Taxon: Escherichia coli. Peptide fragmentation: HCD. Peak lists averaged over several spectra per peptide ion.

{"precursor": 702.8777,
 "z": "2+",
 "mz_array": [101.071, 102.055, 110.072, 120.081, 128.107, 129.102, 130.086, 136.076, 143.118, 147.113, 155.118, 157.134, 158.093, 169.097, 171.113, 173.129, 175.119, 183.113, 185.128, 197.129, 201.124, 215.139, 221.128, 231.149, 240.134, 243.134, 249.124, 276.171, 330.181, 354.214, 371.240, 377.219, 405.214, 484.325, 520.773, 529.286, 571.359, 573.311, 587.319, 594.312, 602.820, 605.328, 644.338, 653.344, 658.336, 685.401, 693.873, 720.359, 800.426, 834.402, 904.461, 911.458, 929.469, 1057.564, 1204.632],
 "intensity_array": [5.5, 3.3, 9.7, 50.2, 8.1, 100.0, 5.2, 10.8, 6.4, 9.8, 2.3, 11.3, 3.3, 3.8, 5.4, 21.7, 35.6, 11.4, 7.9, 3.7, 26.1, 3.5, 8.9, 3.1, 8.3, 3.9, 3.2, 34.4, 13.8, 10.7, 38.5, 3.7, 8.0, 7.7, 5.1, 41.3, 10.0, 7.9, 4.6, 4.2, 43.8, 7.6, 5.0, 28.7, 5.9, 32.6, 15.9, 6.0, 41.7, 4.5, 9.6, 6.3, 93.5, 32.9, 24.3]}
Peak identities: y1 +R (175.119), y3 +PV (371.240), y4 +L (484.325), y5 +S (571.359), y6 +N (685.401), y7 +D (800.426), y8 +E (929.469), y9 +K (1057.564), y9^2 (529.286), y10 +F (1204.632), y10^2 (602.820), y11^2 +T (653.344), b2 +VT (201.124), b5 +FKE (605.328), b6 +D (720.359), b7 +N (834.402), y1-NH3 (158.093), y3-NH3 (354.214), y8-H2O (911.458), y9-NH3^2 (520.773), y10-NH3^2 (594.312), y11-H2O^2 (644.338), b2-H2O (183.113), b3-H2O (330.181), b5-H2O (587.319), a2 (173.129), precursor-H2O^2 (693.873), internal PV (197.129), internal TF-CO (221.128), internal TF (249.124), internal FK (276.171), internal TFK (377.219), internal FKE (405.214), immonium E (102.055), immonium F (120.081)
Matches: {"VTFKEDNSLPVR": "firm"}
Monoisotopic mass: 1403.7409 Da; Share of listed intensity explained: 75%; Backbone bonds with an ion: 10 of 11; Order not shown by the fragments: P10-V11